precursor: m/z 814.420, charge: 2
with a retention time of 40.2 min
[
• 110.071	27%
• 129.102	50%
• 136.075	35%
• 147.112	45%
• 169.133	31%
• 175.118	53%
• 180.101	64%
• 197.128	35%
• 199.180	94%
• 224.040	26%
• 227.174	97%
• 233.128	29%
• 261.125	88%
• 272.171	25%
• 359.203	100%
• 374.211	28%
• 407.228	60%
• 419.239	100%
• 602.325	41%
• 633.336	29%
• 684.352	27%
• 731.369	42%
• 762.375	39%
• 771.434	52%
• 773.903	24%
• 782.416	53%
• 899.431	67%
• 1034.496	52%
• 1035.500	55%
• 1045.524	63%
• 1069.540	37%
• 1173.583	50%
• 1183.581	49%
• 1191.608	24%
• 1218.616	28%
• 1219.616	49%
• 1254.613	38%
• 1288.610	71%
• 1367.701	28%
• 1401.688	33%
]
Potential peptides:
#1 LM(+15.99)LANGLHEVDFPR	very strong, 99%
PTMs: oxidation on M2
Monoisotopic mass: 1626.8188 Da
Share of listed intensity explained: 39%
Cleavages seen: 10 of 13
Measured neutral mass: 1626.825 Da
Stretches of unproven order: L1-M2, G6-L7, V10-D11
Fragment matches:
| m/z | ion |
|---|---|
| 175.118 | y1 |
| 272.171 | y2 |
| 419.239 | y3 |
| 633.336 | y5 |
| 762.375 | y6 |
| 899.431 | y7 |
| 1069.540 | y9 |
| 1183.581 | y10 |
| 1254.613 | y11 |
| 1367.701 | y12 |
| 684.352 | y12++ |
| 261.125 | b2 |
| 374.211 | b3 |
| 197.128 | b2-CH4SO |
| 233.128 | a2 |
| 782.416 | precursor-CH4SO++ |
| 110.071 | Imm-H |

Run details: Proteins were proteolysed with trypsin. For these measurements the instrument was Q Exactive HF.